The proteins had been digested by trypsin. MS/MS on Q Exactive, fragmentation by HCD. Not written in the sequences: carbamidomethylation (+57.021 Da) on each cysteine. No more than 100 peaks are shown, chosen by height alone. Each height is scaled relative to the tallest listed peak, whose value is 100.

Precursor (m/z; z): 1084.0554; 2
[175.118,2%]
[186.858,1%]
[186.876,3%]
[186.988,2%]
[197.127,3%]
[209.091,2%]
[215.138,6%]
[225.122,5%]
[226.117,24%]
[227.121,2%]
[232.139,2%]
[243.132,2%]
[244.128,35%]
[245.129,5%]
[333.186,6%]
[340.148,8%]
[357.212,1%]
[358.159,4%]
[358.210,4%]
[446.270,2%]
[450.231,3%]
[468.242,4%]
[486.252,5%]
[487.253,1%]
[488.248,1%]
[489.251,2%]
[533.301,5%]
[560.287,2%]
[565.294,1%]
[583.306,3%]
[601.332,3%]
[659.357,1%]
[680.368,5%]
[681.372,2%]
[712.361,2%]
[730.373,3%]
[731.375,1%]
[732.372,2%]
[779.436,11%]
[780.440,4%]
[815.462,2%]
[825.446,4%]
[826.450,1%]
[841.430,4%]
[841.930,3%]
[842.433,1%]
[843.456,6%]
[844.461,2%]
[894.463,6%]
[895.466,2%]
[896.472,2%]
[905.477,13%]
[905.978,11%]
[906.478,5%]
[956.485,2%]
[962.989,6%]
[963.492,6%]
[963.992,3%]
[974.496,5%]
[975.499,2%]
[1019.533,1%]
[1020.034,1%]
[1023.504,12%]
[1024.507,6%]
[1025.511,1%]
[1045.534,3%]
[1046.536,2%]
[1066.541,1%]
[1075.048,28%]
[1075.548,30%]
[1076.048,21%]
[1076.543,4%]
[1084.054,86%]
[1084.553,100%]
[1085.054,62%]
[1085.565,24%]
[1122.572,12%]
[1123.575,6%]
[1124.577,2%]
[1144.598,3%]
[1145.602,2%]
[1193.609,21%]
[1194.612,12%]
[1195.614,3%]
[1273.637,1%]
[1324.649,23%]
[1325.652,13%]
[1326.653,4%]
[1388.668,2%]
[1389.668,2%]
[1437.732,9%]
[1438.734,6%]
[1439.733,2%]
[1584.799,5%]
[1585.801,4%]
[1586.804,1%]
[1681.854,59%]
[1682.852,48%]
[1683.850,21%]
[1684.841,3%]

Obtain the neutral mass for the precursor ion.
Computed: 2166.096 Da. Method: (m/z − 1.00728) × 2.

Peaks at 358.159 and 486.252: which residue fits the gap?
The difference is 128.093, which corresponds to lysine (K), residue mass 128.095.

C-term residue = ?
Residue: arginine (R).

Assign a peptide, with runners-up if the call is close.
  EIDKPFLMAVEDVFSITGR, probability 99%

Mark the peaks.
175.118 -> y1, 215.138 -> a2, 225.122 -> b2-H2O, 232.139 -> y2, 243.132 -> b2, 244.128 -> internal DK, 245.129 -> internal PF, 333.186 -> y3, 340.148 -> b3-H2O, 357.212 -> internal IDK, 358.159 -> b3, 358.210 -> internal PFL, 446.270 -> y4, 468.242 -> b4-H2O, 486.252 -> b4, 487.253 -> b4+i, 488.248 -> internal DKPF, 489.251 -> internal PFLM, 533.301 -> y5, 560.287 -> internal PFLMA, 565.294 -> b5-H2O, 583.306 -> b5, 659.357 -> internal PFLMAV, 680.368 -> y6, 681.372 -> y6+i, 712.361 -> b6-H2O, 730.373 -> b6, 731.375 -> b6+i, 779.436 -> y7, 780.440 -> y7+i, 815.462 -> a7, 825.446 -> b7-H2O, 826.450 -> b7-H2O+i, 841.430 -> y15²⁺, 841.930 -> y15²⁺+i, 842.433 -> y15²⁺+2i, 843.456 -> b7, 844.461 -> b7+i, 894.463 -> y8, 895.466 -> y8+i, 896.472 -> y8+2i, 905.477 -> y16²⁺, 905.978 -> y16²⁺+i, 906.478 -> y16²⁺+2i, 956.485 -> b8-H2O, 962.989 -> y17²⁺, 963.492 -> y17²⁺+i, 963.992 -> y17²⁺+2i, 974.496 -> b8, 975.499 -> b8+i, 1019.533 -> y18²⁺, 1020.034 -> y18²⁺+i, 1023.504 -> y9, 1024.507 -> y9+i, 1025.511 -> y9+2i, 1045.534 -> b9, 1046.536 -> b9+i, 1075.048 -> precursor-H2O²⁺, 1075.548 -> precursor-H2O²⁺+i, 1076.048 -> precursor-H2O²⁺+2i, 1076.543 -> precursor-H2O²⁺+3i, 1084.054 -> precursor²⁺, 1084.553 -> precursor²⁺+i, 1085.054 -> precursor²⁺+2i, 1085.565 -> precursor²⁺+3i, 1122.572 -> y10, 1123.575 -> y10+i, 1124.577 -> y10+2i, 1144.598 -> b10, 1145.602 -> b10+i, 1193.609 -> y11, 1194.612 -> y11+i, 1195.614 -> y11+2i, 1273.637 -> b11, 1324.649 -> y12, 1325.652 -> y12+i, 1326.653 -> y12+2i, 1388.668 -> b12, 1389.668 -> b12+i, 1437.732 -> y13, 1438.734 -> y13+i, 1439.733 -> y13+2i, 1584.799 -> y14, 1585.801 -> y14+i, 1586.804 -> y14+2i, 1681.854 -> y15, 1682.852 -> y15+i, 1683.850 -> y15+2i, 1684.841 -> y15+3i

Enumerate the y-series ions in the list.
y1, y2, y3, y4, y5, y6, y7, y8, y9, y10, y11, y12, y13, y14, y15, y16, y17 and y18.

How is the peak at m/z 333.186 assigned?
The ion y3 accounts for m/z 333.186: the last 3 residues (TGR), charge 1+.

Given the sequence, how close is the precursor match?
Compared with the calculated m/z (1084.0588), the error amounts to -3.2 ppm.